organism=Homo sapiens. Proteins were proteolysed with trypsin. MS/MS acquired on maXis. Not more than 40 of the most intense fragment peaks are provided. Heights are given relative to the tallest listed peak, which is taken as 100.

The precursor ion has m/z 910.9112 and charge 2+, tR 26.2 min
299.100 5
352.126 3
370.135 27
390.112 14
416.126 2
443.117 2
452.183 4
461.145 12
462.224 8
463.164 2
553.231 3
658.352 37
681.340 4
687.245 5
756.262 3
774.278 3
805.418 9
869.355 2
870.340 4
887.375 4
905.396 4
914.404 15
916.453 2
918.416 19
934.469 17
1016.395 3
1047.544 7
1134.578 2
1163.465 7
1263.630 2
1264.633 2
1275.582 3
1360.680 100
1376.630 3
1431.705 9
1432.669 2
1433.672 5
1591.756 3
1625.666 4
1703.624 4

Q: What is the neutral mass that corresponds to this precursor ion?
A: It is 1819.808 Da, since (m/z − 1.00728) × 2 gives that value.

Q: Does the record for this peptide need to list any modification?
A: Affirmative: carbamidomethylation on C3.

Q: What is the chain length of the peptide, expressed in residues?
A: Length: 16 residues.

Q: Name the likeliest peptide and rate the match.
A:
1) DNC(+57.02)APESIEFPVSEAR - 0.99

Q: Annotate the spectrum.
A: 462.22 -> y4+; 658.35 -> y6+; 805.42 -> y7+; 934.47 -> y8+; 1047.54 -> y9+; 1134.58 -> y10+; 1263.63 -> y11+; 1360.68 -> y12+; 1431.71 -> y13+; 1591.76 -> y14+; 390.11 -> b3+; 461.15 -> b4+; 687.25 -> b6+; 774.28 -> b7+; 1016.40 -> b9+; 1163.47 -> b10+; 916.45 -> y8-H2O+; 756.26 -> b7-H2O+; 869.36 -> b8-H2O+; 870.34 -> b8-NH3+; 1264.63 -> y11+ 13C

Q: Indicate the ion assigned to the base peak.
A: The signal at m/z 1360.680 corresponds to y12+, namely the last 12 residues (PESIEFPVSEAR), charge 1+.